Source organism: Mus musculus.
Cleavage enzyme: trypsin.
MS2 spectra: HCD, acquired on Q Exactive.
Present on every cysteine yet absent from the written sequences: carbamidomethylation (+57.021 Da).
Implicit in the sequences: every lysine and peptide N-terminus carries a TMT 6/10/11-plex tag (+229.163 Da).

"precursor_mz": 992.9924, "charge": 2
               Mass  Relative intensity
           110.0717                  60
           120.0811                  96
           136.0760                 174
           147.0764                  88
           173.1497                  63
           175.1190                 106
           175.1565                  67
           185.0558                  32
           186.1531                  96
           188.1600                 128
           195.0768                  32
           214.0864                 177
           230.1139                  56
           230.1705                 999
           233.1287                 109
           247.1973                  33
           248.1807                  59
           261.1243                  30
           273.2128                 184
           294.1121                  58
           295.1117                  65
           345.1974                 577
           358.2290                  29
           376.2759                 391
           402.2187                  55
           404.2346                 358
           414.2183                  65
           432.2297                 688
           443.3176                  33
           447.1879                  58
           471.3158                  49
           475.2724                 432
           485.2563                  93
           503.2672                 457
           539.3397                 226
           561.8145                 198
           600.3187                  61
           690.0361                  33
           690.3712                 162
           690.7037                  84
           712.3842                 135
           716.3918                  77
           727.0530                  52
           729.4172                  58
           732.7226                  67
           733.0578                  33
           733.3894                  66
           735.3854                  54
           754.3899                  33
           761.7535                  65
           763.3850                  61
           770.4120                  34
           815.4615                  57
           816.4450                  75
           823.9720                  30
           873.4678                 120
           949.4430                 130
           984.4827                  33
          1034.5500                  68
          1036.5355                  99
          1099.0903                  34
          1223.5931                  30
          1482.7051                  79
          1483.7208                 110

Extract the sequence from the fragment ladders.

The precursor has m/z 992.9924 and charge 2+, which gives a neutral mass of 1983.970 Da.

y ladder from the C-terminus, baseline water + proton = 19.018:
y1 376.2759: +357.2581 = K(+229.16)
y2 539.3397: +163.0638 = Y
y3 729.4172: +190.0775 = W(+3.99)
y4 816.4450: +87.0278 = S
y5 873.4678: +57.0228 = G
y6 1036.5355: +163.0677 = Y
y ion 1482.7051: +446.1696 = an unassigned stretch
Delta (MH+ - last y): 502.27 = tentatively C(+57.02) + L/I, or S + W, after taking off the terminal +229.16, order unknown

b ladder, starting at 1.007 for a proton, read from the N-terminus:
b1 345.1974: +344.1901 = D with the terminal +229.16
b2 432.2297: +87.0323 = S
b3 503.2672: +71.0375 = A
b4 600.3187: +97.0515 = P
b5 763.3850: +163.0663 = Y
b7 949.4430: +186.0580 = tentatively A + D, or E + G, order unknown

Result: DSAPY(186.0580 Da)YGSW[Trp->Kynurenin]YK, incomplete where a mass is shown.

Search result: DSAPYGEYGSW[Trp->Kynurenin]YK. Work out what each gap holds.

186.0580: GE, 186.064 by calculation
The whole peptide comes to 1983.962 Da, against 1983.970 measured.

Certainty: 90%
Ion assignments:
| m/z | ion |
|---|---|
| 136.0760 | Imm-Y |
| 230.1705 | tag ion |
| 233.1287 | internal PY-CO |
| 261.1243 | internal PY |
| 345.1974 | b1 |
| 376.2759 | y1 |
| 404.2346 | a2 |
| 414.2183 | b2-H2O |
| 432.2297 | b2 |
| 447.1879 | internal PYGE |
| 475.2724 | a3 |
| 485.2563 | b3-H2O |
| 503.2672 | b3 |
| 539.3397 | y2 |
| 600.3187 | b4 |
| 712.3842 | y3-NH3 |
| 729.4172 | y3 |
| 735.3854 | a5 |
| 763.3850 | b5 |
| 816.4450 | y4 |
| 873.4678 | y5 |
| 949.4430 | b7 |
| 984.4827 | parent-NH3++ |
| 1036.5355 | y6 |
| 1482.7051 | y10 |
| 1483.7208 | y10 iso1 |